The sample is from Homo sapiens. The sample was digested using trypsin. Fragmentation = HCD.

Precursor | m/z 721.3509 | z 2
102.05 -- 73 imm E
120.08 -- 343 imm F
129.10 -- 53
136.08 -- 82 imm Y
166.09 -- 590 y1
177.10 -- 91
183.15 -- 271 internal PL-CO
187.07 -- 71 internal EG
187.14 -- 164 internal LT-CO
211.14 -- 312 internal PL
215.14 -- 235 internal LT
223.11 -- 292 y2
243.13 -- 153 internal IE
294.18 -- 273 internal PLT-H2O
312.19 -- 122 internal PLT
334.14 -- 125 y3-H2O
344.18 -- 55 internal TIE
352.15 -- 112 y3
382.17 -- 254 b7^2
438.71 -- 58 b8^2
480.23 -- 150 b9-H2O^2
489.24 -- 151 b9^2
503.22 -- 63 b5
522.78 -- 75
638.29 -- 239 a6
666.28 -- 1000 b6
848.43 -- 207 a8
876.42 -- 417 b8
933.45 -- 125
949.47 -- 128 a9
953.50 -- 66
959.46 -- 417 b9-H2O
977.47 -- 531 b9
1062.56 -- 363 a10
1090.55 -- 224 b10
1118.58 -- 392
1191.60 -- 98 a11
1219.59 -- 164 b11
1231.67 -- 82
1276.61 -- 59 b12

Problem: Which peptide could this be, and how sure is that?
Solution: DRSSGYPLTIEGF
Estimated confidence: high

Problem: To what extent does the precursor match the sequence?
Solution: The error is -0.9 ppm relative to the theoretical m/z of 721.3515.